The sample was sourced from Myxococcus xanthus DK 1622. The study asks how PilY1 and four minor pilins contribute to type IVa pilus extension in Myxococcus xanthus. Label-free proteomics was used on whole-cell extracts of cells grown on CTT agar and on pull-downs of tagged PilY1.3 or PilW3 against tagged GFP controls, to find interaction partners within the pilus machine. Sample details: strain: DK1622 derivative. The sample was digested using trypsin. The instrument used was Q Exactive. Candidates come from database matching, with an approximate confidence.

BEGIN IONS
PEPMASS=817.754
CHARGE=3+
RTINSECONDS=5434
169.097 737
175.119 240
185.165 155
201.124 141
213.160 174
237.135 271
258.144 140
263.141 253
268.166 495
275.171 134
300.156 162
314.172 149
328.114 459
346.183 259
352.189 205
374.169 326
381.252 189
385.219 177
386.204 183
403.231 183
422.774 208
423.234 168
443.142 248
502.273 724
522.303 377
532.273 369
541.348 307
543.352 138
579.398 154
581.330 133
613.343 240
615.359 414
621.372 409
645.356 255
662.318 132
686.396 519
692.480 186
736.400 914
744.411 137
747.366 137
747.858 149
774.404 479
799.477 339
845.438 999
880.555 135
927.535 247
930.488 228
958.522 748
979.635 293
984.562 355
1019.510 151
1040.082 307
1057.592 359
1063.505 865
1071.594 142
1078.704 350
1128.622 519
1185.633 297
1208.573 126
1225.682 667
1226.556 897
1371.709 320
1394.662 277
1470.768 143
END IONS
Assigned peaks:
275.171,y2 +QK
403.231,y3 +Q
532.273,y4 +E
645.356,y5 +L
774.404,y6 +E
845.438,y7 +A
958.522,y8 +L
1057.592,y9 +V
1128.622,y10 +A
1225.682,y11 +P
613.343,y11^2+
237.135,b2 +HV
423.234,b4 +SV
522.303,b5 +V
621.372,b6 +V
736.400,b7 +D
1063.505,b10 +PDD
1226.556,b11 +Y
662.318,b12^2+ +P
1394.662,b13 +A
747.366,b14^2+ +V
258.144,y2-NH3
385.219,y3-H2O
386.204,y3-NH3
1371.709,y12-NH3
169.097,int. PA
185.165,int. VL-CO
213.160,int. VL
268.166,int. PAV
314.172,int. VVD
328.114,int. DPD
381.252,int. PAVL
443.142,int. DPDD
581.330,int. PAVLAE
Best hit: HVSVVVDPDDYPAVLAELEQQK (0.99)
Modified residues: none
Monoisotopic mass: 2450.2329 Da
Intensity explained: 63%
Protein match: Bifunctional purine biosynthesis protein PurH (purH, Q1D898)
Position in protein: 137-158
Neutral mass: 2450.240 Da
Apparently also in the isolation window: LRVPIISTVVGEGGSGGALAIGVGNR, charge 3, m/z 817.14; its peaks: y1 175.119, y3 346.183, y5 502.273, b5 579.398, y6 615.359, y7 686.396, b6 692.480, y8 799.477, y10 927.535, b9 979.635, y11 984.562, y12 1071.594, b10 1078.704, y14 1185.633, y17 1470.768